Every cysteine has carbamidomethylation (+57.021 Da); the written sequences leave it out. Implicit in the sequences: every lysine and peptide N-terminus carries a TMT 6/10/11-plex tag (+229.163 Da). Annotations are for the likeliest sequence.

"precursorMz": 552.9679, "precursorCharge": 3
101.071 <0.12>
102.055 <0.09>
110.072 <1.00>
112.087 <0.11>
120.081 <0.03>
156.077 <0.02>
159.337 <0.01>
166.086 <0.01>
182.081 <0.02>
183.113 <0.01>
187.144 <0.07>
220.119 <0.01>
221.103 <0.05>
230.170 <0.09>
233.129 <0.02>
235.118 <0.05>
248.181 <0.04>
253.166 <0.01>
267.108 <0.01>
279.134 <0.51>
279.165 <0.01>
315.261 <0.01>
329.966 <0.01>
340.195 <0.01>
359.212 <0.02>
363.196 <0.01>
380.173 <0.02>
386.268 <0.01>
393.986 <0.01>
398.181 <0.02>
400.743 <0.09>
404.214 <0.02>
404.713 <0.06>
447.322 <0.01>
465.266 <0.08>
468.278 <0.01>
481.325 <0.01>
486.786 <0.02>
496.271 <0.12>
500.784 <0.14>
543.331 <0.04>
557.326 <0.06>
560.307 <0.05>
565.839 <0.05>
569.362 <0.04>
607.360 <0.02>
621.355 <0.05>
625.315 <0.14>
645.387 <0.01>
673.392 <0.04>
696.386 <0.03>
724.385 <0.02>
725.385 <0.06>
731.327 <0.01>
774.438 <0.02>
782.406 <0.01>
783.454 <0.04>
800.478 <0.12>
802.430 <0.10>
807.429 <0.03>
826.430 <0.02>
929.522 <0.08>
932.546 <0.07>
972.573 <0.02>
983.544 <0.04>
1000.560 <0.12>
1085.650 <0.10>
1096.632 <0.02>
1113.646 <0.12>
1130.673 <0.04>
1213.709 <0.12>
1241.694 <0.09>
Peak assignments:
- 182.08: y1
- 279.13: y2
- 386.27: b1
- 800.48: b5
- 400.74: b5²⁺
- 929.52: b6
- 465.27: b6²⁺
- 1000.56: b7
- 500.78: b7²⁺
- 1113.65: b8
- 557.33: b8²⁺
- 1241.69: b9
- 621.36: b9²⁺
- 398.18: y3-H2O
- 569.36: b3-NH3
- 783.45: b5-NH3
- 1085.65: a8
- 1213.71: a9
- 235.12: int HP
- 101.07: immonium Q
- 102.06: immonium E
- 110.07: immonium H
- 112.09: immonium R-NH3
- 230.17: cleaved tag
Sequence: RISVDEALQHPY (prob. 99%)
Mods: only the fixed ones | Theoretical neutral mass: 1655.8834 Da | Precursor mass error: -0.9 ppm | Matched intensity: 69% | Source protein: Mitogen-activated protein kinase 8 (MAPK8, P45983) | Position in protein: 309-320 | Cleavage: one end was not made by the enzyme | Residues whose order the peaks leave open: I2-D5

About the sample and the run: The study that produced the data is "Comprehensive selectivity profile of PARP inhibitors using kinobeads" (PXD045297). The sample under study is from Homo sapiens. Conditions of this sample: material: lysate mix of HEK293, K-562, HepG2 cells and placenta; method: kinobeads pull-down, TMT labelled. The sample was digested using trypsin.